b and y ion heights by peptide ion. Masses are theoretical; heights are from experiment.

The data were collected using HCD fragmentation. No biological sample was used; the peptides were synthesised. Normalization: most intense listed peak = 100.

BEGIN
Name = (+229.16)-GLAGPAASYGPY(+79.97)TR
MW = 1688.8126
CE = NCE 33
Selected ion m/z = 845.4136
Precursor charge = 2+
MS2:
(175.119, 42) <y1>
(276.167, 7) <y2>
(287.192, 45) <b1>
(400.276, 89) <b2>
(471.313, 100) <b3>
(528.334, 70) <b4>
(581.750, 1) <y10^2>
(616.249, 20) <y4>
(625.387, 3) <b5>
(673.271, 59) <y5>
(696.424, 31) <b6>
(767.461, 44) <b7>
(854.493, 39) <b8>
(923.366, 31) <y7>
(994.403, 16) <y8>
(1017.557, 31) <b9>
(1065.440, 6) <y9>
(1074.578, 23) <b10>
(1162.493, 26) <y10>
(1219.514, 32) <y11>
(1290.551, 28) <y12>
(1403.635, 5) <y13>
(1414.661, 3) <b12>
(1515.708, 8) <b13>
END

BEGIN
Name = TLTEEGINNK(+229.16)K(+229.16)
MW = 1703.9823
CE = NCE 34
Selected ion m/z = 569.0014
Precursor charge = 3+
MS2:
(215.139, 19) <b2>
(316.187, 4) <b3>
(367.270, 3) <y2^2>
(376.276, 10) <y1>
(424.292, 7) <y3^2>
(445.229, 2) <b4>
(481.313, 33) <y4^2>
(537.855, 7) <y5^2>
(566.366, 60) <y6^2>
(630.887, 46) <y7^2>
(631.293, 3) <b6>
(695.409, 33) <y8^2>
(745.933, 100) <y9^2>
END

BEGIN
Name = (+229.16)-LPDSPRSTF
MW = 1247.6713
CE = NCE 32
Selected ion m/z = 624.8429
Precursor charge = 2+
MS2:
(166.086, 3) <y1>
(267.134, 4) <y2>
(343.254, 61) <b1>
(448.264, 11) <b6^2>
(453.719, 2) <y8^2>
(491.780, 4) <b7^2>
(542.303, 6) <b8^2>
(555.334, 66) <b3>
(607.320, 7) <y5>
(642.366, 19) <b4>
(694.352, 94) <y6>
(809.379, 4) <y7>
(906.432, 100) <y8>
END

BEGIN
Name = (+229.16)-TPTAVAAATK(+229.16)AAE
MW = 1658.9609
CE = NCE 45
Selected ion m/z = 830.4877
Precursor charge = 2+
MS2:
(148.060, 1) <y1>
(219.098, 1) <y2>
(331.218, 100) <b1>
(529.318, 20) <b3>
(600.355, 33) <b4>
(647.393, 14) <y4>
(685.924, 2) <b10^2>
(699.424, 21) <b5>
(748.440, 12) <y5>
(770.461, 17) <b6>
(819.477, 8) <y6>
(841.498, 10) <b7>
(890.514, 7) <y7>
(912.535, 5) <b8>
(961.552, 8) <y8>
(1013.583, 2) <b9>
(1060.620, 2) <y9>
(1131.657, 2) <y10>
(1232.705, 1) <y11>
(1329.758, 2) <y12>
END